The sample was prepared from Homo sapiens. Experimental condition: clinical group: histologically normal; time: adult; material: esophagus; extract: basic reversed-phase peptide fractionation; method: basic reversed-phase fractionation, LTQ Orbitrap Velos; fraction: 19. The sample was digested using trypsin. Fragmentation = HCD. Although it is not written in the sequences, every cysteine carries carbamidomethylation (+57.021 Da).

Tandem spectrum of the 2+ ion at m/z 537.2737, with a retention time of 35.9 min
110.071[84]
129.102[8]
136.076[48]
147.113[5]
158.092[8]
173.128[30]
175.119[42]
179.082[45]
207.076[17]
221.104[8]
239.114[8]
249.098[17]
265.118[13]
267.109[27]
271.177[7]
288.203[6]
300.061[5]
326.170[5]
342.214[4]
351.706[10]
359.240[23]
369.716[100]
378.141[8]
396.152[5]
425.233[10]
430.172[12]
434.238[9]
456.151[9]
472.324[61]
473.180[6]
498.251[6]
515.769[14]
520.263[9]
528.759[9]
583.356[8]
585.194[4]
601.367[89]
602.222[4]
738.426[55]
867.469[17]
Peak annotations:
mz,ion
175.12,y1 +R
288.20,y2 +L
359.24,y3 +A
472.32,y4 +L
601.37,y5 +E
738.43,y6 +H
369.72,y6++
867.47,y7 +E
434.24,y7++
207.08,b1 +(+43.01)-Y
473.18,b3 +EH
602.22,b4 +E
158.09,y1-NH3
271.18,y2-NH3
342.21,y3-NH3
583.36,y5-H2O
425.23,y7-H2O++
179.08,a1
528.76,precursor-NH3++
239.11,int EH-CO
249.10,int EH-H2O
267.11,int EH
378.14,int EHE-H2O
396.15,int EHE
110.07,imm H
136.08,imm Y
Hits:
- (+43.01)-YEHELALR: 99%
Modified residues: carbamylation on the N-terminus
Chemical formula: C47H72N14O15
Calculated monoisotopic mass: 1072.5302 Da
Precursor error: +2.5 ppm
Share of listed intensity explained: 84%
Backbone bonds with an ion: 7 of 7
Source protein: Keratin, type I cytoskeletal 16 (KRT16, P08779)
Organism: Homo sapiens